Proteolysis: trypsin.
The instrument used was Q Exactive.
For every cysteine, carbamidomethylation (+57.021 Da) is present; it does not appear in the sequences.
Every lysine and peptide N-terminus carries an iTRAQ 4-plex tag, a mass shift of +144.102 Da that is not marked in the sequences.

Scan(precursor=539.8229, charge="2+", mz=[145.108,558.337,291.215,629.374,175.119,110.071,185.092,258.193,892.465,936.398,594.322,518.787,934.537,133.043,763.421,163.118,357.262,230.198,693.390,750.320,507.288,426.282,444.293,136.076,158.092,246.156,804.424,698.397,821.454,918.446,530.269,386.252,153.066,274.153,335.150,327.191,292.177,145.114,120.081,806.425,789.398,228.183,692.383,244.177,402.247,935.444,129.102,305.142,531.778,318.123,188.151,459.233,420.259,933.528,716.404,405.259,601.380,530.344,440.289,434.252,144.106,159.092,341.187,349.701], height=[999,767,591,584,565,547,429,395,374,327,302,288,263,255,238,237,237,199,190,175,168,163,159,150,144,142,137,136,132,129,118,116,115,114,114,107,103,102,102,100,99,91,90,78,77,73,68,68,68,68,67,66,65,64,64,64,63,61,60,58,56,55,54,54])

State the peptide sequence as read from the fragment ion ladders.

Neutral precursor mass: 1077.631 Da, from m/z 539.8229 at charge 2+.

y series from the C-terminal end, starting value H2O + H+ (19.018):
y1 291.215: +272.197 = K(+144.10)
y2 420.259: +129.044 = E
y3 507.288: +87.029 = S
y4 594.322: +87.034 = S
y5 693.390: +99.068 = V
y6 821.454: +128.064 = Q
From the final y ion to the whole peptide (MH+): 257.18 = L/I with the terminal +144.10

Reading from the N-terminal end, the b series starts at a proton (1.007):
b1 258.193: +257.186 = L/I with the terminal +144.10
b2 386.252: +128.059 = Q

We match the spectrum to IQVSSEK, calculated mass 1077.627 Da. Telling L from I takes more than these masses.

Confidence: confident
Annotation:
145.11 → intact tag
291.22 → y1
258.19 → b1
594.32 → y4
230.20 → a1
693.39 → y5
507.29 → y3
804.42 → y6-17
821.45 → y6
386.25 → b2
402.25 → y2-18
420.26 → y2